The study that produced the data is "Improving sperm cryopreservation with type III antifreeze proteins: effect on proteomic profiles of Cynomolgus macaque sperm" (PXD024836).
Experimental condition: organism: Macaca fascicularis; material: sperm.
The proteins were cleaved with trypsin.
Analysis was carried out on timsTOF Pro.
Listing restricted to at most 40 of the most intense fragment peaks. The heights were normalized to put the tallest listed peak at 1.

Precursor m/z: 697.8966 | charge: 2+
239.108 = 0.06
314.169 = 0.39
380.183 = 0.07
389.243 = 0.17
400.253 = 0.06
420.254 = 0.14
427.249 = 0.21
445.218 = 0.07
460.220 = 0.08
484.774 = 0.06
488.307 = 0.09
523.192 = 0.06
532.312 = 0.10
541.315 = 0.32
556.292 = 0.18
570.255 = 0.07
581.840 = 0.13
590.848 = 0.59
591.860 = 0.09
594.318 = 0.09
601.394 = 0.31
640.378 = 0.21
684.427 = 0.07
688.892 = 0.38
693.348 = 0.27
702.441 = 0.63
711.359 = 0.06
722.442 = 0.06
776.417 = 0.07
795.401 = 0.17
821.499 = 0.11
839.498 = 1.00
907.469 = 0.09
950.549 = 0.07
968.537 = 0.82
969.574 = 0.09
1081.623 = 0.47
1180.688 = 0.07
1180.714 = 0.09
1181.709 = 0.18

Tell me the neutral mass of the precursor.
1393.779 Da. Working: subtract the proton mass 1.00728 from the m/z, then multiply by 2.

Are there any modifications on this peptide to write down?
No, nothing to report.

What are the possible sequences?
#1 DVVLEHTIVTLR (prob. 0.99)

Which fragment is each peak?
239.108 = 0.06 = ?
314.169 = 0.39 = b3
380.183 = 0.07 = ?
389.243 = 0.17 = y3
400.253 = 0.06 = ?
420.254 = 0.14 = y7++
427.249 = 0.21 = b4
445.218 = 0.07 = ?
460.220 = 0.08 = ?
484.774 = 0.06 = y8++
488.307 = 0.09 = y4
523.192 = 0.06 = ?
532.312 = 0.10 = y9-H2O++
541.315 = 0.32 = y9++
556.292 = 0.18 = b5
570.255 = 0.07 = ?
581.840 = 0.13 = y10-H2O++
590.848 = 0.59 = y10++
591.860 = 0.09 = ?
594.318 = 0.09 = ?
601.394 = 0.31 = y5
640.378 = 0.21 = y11++
684.427 = 0.07 = y6-H2O
688.892 = 0.38 = precursor-H2O++
693.348 = 0.27 = b6
702.441 = 0.63 = y6
711.359 = 0.06 = ?
722.442 = 0.06 = ?
776.417 = 0.07 = ?
795.401 = 0.17 = ?
821.499 = 0.11 = y7-H2O
839.498 = 1.00 = y7
907.469 = 0.09 = b8
950.549 = 0.07 = ?
968.537 = 0.82 = y8
969.574 = 0.09 = ?
1081.623 = 0.47 = y9
1180.688 = 0.07 = y10
1180.714 = 0.09 = ?
1181.709 = 0.18 = ?

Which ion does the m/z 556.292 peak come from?
Assignment for m/z 556.292: b5, i.e. the first 5 residues (DVVLE), charge 1+.

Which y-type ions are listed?
y3, y4, y5, y6, y7, y8, y9, y10 and y11.